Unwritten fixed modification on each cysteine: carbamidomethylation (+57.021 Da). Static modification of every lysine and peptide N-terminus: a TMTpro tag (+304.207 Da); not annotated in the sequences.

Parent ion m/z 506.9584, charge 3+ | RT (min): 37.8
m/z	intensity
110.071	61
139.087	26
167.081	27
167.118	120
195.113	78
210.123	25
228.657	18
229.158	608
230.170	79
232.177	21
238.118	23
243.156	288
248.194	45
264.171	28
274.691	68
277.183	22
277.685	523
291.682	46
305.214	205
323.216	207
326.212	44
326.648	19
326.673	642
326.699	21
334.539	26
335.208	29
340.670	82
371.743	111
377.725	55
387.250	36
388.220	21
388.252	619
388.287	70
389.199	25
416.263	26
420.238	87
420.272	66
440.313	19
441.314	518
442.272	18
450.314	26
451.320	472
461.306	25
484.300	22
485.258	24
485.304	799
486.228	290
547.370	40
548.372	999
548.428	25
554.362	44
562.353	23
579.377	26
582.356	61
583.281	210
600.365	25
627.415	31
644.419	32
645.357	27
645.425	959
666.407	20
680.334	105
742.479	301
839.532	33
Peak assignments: y1 +K 451.32, y2 +P 548.37, y2(2+) 274.69, y3 +P 645.43, y3(2+) 323.22, y4 +P 742.48, y4(2+) 371.74, y5 +P 839.53, y5(2+) 420.27, b1 +T[+79.9663] 486.23, b2 +P 583.28, b3 +P 680.33, y3-H2O 627.42, b2-H3PO4 485.30, b3-H3PO4 582.36, int(PP-CO) 167.12, int(PP) 195.11, cleaved tag 305.21
First choice: T[+79.9663]PPPPPPK
Estimated probability: 0.99
Alternative assignments: none found
Calculated mass: 1517.8504 Da
Precursor error: +1.9 ppm
Share of listed intensity explained: 53%
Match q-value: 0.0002
Stretches of unproven order: none

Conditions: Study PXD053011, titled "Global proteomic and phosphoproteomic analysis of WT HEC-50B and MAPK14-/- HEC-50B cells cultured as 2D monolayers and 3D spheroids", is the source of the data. Taxon: Homo sapiens. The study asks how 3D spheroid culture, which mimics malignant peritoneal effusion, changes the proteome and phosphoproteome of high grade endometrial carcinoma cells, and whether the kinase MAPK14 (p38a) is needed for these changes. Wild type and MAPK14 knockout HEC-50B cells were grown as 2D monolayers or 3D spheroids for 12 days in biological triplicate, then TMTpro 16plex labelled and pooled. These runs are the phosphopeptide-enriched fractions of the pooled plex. Sample conditions: strain: HEC-50B; material: cells; time: 12 days culture; extract: phosphopeptides (Fe-NTA enrichment); mixed conditions: wild type and MAPK14 knockout, 2D monolayer and 3D spheroid; fraction: 4. Cleaved with trypsin. Instrument: Orbitrap Exploris 480 (fragmentation by HCD).